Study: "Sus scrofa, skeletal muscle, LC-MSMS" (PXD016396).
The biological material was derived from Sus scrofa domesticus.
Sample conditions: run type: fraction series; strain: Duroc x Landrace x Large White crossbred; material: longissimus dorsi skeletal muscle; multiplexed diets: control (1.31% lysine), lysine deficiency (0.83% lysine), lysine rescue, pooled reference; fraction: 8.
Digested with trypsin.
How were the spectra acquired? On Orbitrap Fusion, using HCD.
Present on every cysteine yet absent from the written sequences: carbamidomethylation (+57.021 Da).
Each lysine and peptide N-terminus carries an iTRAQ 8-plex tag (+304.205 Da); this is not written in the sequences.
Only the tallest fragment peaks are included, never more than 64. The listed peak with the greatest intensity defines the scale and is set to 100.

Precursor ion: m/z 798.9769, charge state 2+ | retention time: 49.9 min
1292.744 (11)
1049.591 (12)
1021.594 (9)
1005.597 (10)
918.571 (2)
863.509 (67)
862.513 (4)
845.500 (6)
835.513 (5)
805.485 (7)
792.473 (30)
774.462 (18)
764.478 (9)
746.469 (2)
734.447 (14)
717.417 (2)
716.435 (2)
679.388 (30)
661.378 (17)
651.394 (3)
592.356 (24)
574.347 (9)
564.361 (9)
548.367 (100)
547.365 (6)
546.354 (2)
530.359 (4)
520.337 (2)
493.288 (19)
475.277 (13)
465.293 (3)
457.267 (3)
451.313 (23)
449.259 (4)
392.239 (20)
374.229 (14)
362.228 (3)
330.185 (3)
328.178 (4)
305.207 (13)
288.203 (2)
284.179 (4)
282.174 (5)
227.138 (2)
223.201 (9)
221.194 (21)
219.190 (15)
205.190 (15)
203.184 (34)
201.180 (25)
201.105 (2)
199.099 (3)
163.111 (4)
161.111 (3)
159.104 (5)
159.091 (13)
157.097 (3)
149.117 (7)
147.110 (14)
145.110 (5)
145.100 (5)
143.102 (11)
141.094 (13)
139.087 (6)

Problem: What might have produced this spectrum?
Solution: {"STVSLAWPK": 0.99}

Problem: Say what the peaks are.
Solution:
mz,ion
451.313,y1 +K
548.367,y2 +P
734.447,y3 +W
805.485,y4 +A
918.571,y5 +L
1005.597,y6 +S
392.239,b1 +S
493.288,b2 +T
592.356,b3 +V
679.388,b4 +S
792.473,b5 +L
863.509,b6 +A
1049.591,b7 +W
530.359,y2-18
716.435,y3-18
717.417,y3-17
475.277,b2-18
574.347,b3-18
661.378,b4-18
774.462,b5-18
845.500,b6-18
465.293,a2
564.361,a3
651.394,a4
764.478,a5
835.513,a6
1021.594,a7
159.091,Imm-W